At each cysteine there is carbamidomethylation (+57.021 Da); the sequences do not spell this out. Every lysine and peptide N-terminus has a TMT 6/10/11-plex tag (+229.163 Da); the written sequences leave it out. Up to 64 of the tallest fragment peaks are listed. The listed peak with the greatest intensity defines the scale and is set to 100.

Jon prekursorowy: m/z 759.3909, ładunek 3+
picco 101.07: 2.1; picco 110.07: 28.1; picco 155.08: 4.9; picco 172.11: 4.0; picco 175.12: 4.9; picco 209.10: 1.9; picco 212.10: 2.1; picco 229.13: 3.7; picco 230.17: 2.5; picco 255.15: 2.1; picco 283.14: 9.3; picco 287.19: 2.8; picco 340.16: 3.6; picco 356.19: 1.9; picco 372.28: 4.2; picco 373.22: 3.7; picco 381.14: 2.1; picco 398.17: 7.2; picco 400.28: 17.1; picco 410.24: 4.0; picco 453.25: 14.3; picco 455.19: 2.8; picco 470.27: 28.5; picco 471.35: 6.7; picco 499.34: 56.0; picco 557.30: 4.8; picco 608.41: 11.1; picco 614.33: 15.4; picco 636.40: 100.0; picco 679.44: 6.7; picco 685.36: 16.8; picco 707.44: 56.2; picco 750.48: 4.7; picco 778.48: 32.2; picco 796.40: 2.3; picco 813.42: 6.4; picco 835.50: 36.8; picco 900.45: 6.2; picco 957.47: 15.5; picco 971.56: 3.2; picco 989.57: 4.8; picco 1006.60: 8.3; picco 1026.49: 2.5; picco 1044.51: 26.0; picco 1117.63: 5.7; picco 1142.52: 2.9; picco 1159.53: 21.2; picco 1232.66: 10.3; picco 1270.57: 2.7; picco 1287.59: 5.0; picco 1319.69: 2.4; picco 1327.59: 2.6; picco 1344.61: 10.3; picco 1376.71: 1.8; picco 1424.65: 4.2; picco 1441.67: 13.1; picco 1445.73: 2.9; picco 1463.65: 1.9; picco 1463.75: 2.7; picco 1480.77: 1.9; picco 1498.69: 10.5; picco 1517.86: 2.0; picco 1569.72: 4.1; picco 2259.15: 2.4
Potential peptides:
#1 GLVHAAGPGQDSGSQAGSPPTR - 99%
PTMs: only the fixed ones
Elemental formula: C92[13C]4H155N30[15N]O33
Calculated mass: 2275.1508 Da
Precursor error: +0.0 ppm
Share of listed intensity explained: 95%
Bonds covered: 20 of 21
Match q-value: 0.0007
Organism: Homo sapiens
Order not fixed by the main ion series: P20-T21
Fragment assignments:
- 175.12: y1
- 373.22: y3
- 470.27: y4
- 557.30: y5
- 614.33: y6
- 685.36: y7
- 813.42: y8
- 900.45: y9
- 957.47: y10
- 1044.51: y11
- 1159.53: y12
- 1287.59: y13
- 1344.61: y14
- 1441.67: y15
- 1498.69: y16
- 1569.72: y17
- 287.19: b1
- 400.28: b2
- 499.34: b3
- 636.40: b4
- 707.44: b5
- 778.48: b6
- 835.50: b7
- 989.57: b9
- 1117.63: b10
- 1232.66: b11
- 1319.69: b12
- 1376.71: b13
- 1463.75: b14
- 796.40: b15^2+
- 356.19: y3-NH3
- 453.25: y4-NH3
- 1026.49: y11-H2O
- 1142.52: y12-NH3
- 1270.57: y13-NH3
- 1327.59: y14-NH3
- 1424.65: y15-NH3
- 971.56: b9-H2O
- 1445.73: b14-H2O
- 372.28: a2
- 471.35: a3
- 608.41: a4
- 679.44: a5
- 750.48: a6
- 155.08: int GP
- 209.10: int HA
- 212.10: int GPG
- 283.14: int PGQ
- 340.16: int GPGQ
- 398.17: int PGQD
- 101.07: imm Q
- 110.07: imm H
- 230.17: tag ion

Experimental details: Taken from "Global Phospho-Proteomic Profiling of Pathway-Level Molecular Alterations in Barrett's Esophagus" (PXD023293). The sample is from Homo sapiens. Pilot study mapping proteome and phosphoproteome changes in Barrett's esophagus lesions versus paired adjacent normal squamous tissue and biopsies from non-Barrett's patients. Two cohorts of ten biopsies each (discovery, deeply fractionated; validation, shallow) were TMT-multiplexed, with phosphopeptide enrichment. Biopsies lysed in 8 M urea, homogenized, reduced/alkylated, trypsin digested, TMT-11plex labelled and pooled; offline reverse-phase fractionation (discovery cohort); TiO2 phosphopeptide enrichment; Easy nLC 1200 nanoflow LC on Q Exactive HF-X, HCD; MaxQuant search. Conditions of this sample: material: esophageal biopsy; multiplexed: Barrett's esophagus, paired adjacent normal and non-Barrett's control biopsies. The sample was digested using trypsin. Tandem mass spectra were obtained on Q Exactive HF-X. These are deconvoluted peaks, so an ion of higher charge, the precursor included, can appear at its 1+ m/z.